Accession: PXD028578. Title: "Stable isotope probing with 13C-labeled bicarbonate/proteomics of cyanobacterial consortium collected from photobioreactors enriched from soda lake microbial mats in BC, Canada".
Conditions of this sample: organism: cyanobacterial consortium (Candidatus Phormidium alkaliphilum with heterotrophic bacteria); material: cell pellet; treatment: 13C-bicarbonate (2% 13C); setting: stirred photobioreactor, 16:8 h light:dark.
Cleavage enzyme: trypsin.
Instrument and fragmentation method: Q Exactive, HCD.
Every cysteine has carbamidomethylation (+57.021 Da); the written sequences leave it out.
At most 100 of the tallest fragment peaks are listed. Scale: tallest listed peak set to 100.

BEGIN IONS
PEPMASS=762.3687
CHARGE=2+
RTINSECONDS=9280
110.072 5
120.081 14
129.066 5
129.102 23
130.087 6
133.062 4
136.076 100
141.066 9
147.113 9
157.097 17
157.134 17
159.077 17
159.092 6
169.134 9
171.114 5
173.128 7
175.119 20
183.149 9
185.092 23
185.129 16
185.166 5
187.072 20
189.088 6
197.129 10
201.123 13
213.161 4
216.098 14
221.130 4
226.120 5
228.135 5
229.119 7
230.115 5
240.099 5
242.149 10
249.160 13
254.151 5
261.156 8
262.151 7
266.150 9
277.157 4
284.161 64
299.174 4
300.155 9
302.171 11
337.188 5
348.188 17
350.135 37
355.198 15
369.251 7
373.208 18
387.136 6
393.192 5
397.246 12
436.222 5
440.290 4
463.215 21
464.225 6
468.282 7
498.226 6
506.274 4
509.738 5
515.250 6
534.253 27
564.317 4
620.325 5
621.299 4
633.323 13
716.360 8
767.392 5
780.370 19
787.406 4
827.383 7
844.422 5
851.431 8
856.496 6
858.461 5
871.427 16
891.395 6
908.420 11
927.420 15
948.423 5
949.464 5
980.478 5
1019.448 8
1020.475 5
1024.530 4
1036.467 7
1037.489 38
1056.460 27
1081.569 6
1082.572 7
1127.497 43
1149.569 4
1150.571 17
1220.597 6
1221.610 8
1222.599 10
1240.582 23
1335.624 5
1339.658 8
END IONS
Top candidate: SPVLAECFNLMSR
Match confidence: firm
Modified residues: only the fixed ones
Elemental formula: C65H106N18O20S2
Monoisotopic mass: 1522.7272 Da
Explained intensity: 27%
Bond coverage: 11 of 12
Precursor neutral mass: 1522.723 Da
Assigned peaks: immonium F = 120.081, a2 = 157.097, y1 = 175.119, b2 = 185.092, y2 = 262.151, b3-H2O = 266.150, b3 = 284.161, a4 = 369.251, y3 = 393.192, b4 = 397.246, a5 = 440.290, b5 = 468.282, y4 = 506.274, y5 = 620.325, y6 = 767.392, y7 = 927.420, y8 = 1056.460, y9 = 1127.497, y10 = 1240.582, y11 = 1339.658